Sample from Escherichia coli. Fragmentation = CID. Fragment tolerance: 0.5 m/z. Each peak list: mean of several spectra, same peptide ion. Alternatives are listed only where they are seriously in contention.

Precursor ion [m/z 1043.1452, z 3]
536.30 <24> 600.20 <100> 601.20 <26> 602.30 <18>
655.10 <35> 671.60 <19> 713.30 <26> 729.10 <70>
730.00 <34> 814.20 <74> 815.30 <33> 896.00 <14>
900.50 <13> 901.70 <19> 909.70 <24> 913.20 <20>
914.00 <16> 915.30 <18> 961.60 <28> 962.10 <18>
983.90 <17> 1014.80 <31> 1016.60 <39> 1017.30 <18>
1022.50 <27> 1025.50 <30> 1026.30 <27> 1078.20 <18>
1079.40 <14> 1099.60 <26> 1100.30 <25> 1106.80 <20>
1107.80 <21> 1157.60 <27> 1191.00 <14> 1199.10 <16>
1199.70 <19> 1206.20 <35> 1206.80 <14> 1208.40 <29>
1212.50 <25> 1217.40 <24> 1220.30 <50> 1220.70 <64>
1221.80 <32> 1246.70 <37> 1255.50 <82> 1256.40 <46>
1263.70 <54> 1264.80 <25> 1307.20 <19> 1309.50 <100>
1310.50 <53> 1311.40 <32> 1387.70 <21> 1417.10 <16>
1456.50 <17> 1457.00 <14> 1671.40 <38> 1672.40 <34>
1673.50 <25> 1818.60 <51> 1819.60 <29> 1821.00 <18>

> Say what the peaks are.
y4 600.20
y5 713.30
y6 814.20
y7 913.20
y10 1212.50
y11 1309.50
y11++ 655.10
y12 1456.50
y16++ 961.60
y18++ 1025.50
y19++ 1106.80
y21++ 1220.30
y22++ 1263.70
b9 915.30
b10 1078.20
b12 1206.20
b16 1671.40
b17 1818.60
b17++ 909.70
b19++ 1014.80
b21++ 1107.80
b22++ 1157.60
b23++ 1208.40
b23-H2O++ 1199.10
b24-H2O++ 1255.50
y4 isotope 601.20
y6 isotope 815.30
y11 isotope 1310.50
b16 isotope 1672.40
b17 isotope 1819.60

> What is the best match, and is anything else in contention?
{"ATIANMSPEYGATC(cam)GFFPIDAVTLDYM(ox)R": 0.99}

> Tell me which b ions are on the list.
b9, b10, b12, b16, b17, b19, b21, b22 and b23.

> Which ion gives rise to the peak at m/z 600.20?
The annotation at m/z 600.20 is y4, which stands for the last 4 residues (DYMR), charge 1+.

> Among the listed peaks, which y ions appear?
y4, y5, y6, y7, y10, y11, y12, y16, y18, y19, y21 and y22.

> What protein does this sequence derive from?
Aconitate hydratase A (acnA, P25516), residues 301 to 328.